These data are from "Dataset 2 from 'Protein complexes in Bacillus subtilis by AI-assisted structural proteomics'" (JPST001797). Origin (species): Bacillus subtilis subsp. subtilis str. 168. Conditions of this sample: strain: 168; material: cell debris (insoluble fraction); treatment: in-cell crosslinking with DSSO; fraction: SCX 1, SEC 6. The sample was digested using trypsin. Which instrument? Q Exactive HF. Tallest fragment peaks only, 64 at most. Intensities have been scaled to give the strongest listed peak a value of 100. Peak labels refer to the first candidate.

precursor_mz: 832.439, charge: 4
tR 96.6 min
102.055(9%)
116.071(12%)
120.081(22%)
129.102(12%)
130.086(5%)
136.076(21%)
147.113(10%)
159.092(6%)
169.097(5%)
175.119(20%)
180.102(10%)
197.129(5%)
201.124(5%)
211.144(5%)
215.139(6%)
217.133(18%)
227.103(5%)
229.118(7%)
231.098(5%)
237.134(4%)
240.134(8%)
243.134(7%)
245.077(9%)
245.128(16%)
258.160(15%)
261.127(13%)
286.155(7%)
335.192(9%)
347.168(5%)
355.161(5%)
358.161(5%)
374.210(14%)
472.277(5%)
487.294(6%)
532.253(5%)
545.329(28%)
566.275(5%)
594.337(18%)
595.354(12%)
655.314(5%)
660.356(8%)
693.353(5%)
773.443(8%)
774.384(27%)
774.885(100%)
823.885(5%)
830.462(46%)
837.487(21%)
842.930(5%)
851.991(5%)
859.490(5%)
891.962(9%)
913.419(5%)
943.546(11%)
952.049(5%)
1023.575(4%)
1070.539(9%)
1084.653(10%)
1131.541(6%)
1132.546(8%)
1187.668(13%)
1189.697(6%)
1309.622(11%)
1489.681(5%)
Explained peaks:
147.113 y1
335.192 y3
545.329 y5
660.356 y6
773.443 y7
830.462 y8
943.546 y9
472.277 y9^2
1187.668 y11
594.337 y11^2
261.127 b2
374.210 b3
487.294 b4
891.962 b15^2
1070.539 b18^2
129.102 y1-H2O
130.086 y1-NH3
116.071 y2-NH3^2
197.129 b2-CH4SO
358.161 int(IDE)
102.055 imm. E
120.081 imm. F
136.076 imm. Y
Matches:
#1 LM(+15.99)LIQAFLSKPDM(+15.99)YVIDEPFIGLDPISTK (probable)
Modifications: oxidation on M2 and oxidation on M13; Molecular formula: C154H244N32O45S2; Calculated monoisotopic mass: 3325.7230 Da; Taxon: Bacillus subtilis; Measured neutral mass: 3325.727 Da; Order not fixed by the main ion series: L1-M2, Q5-V15, I16-E18, P19-F20, P25-I26, S27-T28